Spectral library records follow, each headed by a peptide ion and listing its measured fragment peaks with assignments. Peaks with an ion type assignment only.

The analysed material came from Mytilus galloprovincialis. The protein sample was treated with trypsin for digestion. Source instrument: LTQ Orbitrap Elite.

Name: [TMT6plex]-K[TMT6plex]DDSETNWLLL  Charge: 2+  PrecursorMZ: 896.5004
159.092	100	immonium W
227.176	2	y2-H2O
230.170	14	cleaved tag
245.186	4	y2
273.134	4	int(NW-CO)
301.129	3	int(NW)
517.281	5	b5++
558.800	2	b6-H2O++
559.432	2	a1
587.428	3	b1
702.453	6	b2
817.479	27	b3
904.517	3	b4
1005.562	14	a5
1033.554	15	b5
1106.607	8	a6
1134.608	21	b6
1220.652	20	a7
1230.634	5	b7-H2O
1248.646	82	b7
Confidence in the match: very strong

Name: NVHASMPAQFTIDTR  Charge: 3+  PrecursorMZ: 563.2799
101.071	14	immonium Q
104.053	5	immonium M
110.071	37	immonium H
120.081	54	immonium F
141.102	12	int(PA-CO)
158.092	9	y1-NH3
169.098	6	int(PA)
175.119	27	y1
181.109	5	int(HA-CO)
186.124	10	a2
209.103	15	int(HA)
217.082	5	int(DT)
259.140	14	y2-NH3
276.166	100	y2
278.125	6	int(HAS-H2O)
296.135	10	int(HAS)
297.156	6	int(PAQ)
330.166	5	int(TID)
333.167	17	b3-H2O
351.177	42	b3
374.167	6	y3-NH3
391.194	11	y3
422.215	17	b4
427.175	5	int(HASM)
491.235	16	b5-H2O
509.246	36	b5
605.325	25	y5
612.295	4	a6
622.277	24	b6-H2O
640.286	36	b6
734.389	4	y6-H2O
752.393	26	y6
808.377	5	b8
863.430	11	y7-NH3
880.449	9	y7
951.489	5	y8
Confidence in the match: very strong